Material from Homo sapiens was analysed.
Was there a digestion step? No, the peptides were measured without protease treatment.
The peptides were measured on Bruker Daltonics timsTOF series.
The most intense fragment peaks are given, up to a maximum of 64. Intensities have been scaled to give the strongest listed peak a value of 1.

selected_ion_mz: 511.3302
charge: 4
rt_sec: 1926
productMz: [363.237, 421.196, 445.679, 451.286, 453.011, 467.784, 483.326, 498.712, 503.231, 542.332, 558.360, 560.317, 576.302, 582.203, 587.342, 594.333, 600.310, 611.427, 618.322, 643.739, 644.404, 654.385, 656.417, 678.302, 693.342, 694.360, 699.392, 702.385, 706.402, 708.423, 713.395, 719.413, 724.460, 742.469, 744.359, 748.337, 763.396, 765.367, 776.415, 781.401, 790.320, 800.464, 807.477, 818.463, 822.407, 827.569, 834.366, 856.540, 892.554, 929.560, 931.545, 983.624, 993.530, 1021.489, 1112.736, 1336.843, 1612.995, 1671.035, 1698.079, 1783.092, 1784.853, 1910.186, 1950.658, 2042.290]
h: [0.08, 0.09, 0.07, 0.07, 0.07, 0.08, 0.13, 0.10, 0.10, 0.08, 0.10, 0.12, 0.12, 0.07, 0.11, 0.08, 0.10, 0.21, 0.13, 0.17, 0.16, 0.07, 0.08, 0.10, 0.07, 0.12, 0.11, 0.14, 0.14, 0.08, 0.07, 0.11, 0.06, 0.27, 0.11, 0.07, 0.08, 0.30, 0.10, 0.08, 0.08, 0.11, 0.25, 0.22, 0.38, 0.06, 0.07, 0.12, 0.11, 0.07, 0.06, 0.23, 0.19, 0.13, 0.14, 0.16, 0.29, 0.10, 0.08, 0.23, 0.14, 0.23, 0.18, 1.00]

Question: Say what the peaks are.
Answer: y6+ = 706.402, y8+ = 931.545, b4+ = 483.326, b5+ = 611.427, b6+ = 742.469, b8+ = 983.624, b11+ = 1336.843, b13+ = 1612.995, b15+ = 1783.092, b6-H2O+ = 724.460, parent+ = 2042.290

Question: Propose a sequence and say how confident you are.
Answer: VRKVKMLKKPKFELGKL (confidence 99%)

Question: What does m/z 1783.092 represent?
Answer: The peak at m/z 1783.092 is the ion b15+, which here means the first 15 residues (VRKVKMLKKPKFELG), charge 1+.

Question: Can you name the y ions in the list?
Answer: y6 and y8.

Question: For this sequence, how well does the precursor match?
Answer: Since the calculated m/z is 511.3313, the error works out to -2.2 ppm.

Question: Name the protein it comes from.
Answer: Small ribosomal subunit protein eS1 (RPS3A, P61247), residues 212 to 228.